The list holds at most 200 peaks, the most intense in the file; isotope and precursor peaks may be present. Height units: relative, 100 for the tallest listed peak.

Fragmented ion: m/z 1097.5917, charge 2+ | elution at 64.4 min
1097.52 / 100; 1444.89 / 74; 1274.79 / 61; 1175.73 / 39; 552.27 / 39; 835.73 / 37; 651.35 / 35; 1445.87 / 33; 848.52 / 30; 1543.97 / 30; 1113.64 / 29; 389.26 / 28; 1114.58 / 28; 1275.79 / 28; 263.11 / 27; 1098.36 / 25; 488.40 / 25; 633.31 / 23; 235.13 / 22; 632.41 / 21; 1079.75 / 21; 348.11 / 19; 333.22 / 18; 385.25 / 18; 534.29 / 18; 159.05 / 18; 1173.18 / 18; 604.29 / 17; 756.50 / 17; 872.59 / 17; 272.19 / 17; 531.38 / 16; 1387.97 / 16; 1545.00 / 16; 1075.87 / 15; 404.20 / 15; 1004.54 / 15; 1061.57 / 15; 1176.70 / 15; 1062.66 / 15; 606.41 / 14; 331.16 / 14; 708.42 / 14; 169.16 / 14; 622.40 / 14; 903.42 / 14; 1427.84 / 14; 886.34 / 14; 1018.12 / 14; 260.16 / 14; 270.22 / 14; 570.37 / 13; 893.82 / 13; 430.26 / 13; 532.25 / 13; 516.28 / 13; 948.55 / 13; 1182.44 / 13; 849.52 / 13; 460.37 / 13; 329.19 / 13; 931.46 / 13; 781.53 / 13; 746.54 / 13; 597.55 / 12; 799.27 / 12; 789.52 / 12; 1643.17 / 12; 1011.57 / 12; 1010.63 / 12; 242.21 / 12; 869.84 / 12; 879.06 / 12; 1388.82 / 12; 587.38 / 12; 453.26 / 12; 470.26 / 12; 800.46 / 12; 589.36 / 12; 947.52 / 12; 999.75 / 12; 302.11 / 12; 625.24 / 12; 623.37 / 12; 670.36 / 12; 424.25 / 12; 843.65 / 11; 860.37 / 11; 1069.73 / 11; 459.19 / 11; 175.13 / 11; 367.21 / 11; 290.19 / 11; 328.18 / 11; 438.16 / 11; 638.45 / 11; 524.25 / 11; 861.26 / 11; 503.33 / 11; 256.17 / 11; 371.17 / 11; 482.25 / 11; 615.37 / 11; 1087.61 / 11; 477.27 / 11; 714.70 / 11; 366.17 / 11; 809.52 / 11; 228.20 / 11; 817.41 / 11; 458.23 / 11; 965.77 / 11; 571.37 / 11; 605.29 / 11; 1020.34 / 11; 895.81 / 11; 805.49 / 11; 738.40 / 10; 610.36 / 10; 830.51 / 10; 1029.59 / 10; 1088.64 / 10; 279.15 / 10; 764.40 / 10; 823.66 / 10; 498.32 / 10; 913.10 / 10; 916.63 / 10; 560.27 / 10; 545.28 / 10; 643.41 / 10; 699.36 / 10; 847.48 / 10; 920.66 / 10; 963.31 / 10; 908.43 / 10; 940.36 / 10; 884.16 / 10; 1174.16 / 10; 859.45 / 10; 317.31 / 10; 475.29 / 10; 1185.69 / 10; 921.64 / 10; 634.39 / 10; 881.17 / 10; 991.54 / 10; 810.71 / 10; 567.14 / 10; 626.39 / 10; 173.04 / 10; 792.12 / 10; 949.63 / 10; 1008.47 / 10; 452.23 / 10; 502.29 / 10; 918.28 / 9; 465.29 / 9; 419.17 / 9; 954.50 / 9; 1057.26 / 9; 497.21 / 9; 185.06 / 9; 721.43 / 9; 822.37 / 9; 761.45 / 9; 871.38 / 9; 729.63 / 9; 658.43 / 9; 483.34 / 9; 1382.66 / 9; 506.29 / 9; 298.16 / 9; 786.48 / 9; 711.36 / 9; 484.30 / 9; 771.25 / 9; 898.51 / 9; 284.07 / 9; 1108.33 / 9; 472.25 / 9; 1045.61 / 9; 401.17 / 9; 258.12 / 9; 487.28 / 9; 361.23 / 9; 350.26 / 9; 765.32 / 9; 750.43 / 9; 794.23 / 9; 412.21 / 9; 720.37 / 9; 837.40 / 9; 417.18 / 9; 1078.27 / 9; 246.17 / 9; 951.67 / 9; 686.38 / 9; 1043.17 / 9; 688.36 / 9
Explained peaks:
1444.89	y15
1274.79	y13
1175.73	y12
552.27	b5
651.35	b6
1445.87	y15 isotope
848.52	y8
1543.97	y16
1275.79	y13 isotope
263.11	b2
633.31	b6-H2O
235.13	a2
632.41	y6
534.29	b5-H2O
531.38	y5
1545.00	y16 isotope
1004.54	y10
1061.57	y11
1176.70	y12 isotope
1427.84	y15-NH3
260.16	y2
430.26	y4
849.52	y8 isotope
789.52	b8-H2O
242.21	y2-H2O
947.52	y9
524.25	a5
615.37	y6-NH3
830.51	y8-H2O
634.39	b6-H2O isotope
761.45	y7
350.26	b3
750.43	b7
Proposed peptide: YVSSDVVGIVNGGVSETTAVLK (prob. 99%)
Mods: none
Calculated mass: 2193.1529 Da
Precursor mass error: +7.3 ppm
Matched intensity: 26%
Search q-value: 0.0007
Observed mass: 2193.169 Da
Order not fixed by the main ion series: Y1-V2, S4-D5, G8-I9, A19-V20, L21-K22

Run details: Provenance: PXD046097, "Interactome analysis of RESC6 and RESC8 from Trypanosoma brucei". The sample originates from Trypanosoma brucei. The study asks how the organizer protein RESC14 shapes protein interactions within the RNA editing substrate binding complex in Trypanosoma brucei mitochondria. RESC6 and RESC8 were TurboID-tagged in a RESC14 RNAi background, biotinylated mitochondrial proteins were pulled down with streptavidin, and the parental 29-13 cells served as the negative control. Biotin labelling (100 µM, 20 min), mitochondrial isolation, streptavidin bead pulldown, SDS-aided on-bead precipitation and trypsin digestion; nano-LC on a 65 cm CSH C18 column, Orbitrap Fusion Lumos, DDA with HCD and ion trap MS2. The sample: strain: procyclic form 29-13; material: mitochondrial extract; extract: streptavidin pulldown of biotinylated proteins; genotype: parental (no TurboID). The digest was prepared with trypsin. Data were collected with HCD fragmentation on Orbitrap Fusion Lumos. Fragment masses are of low resolution, good to about 0.5 m/z.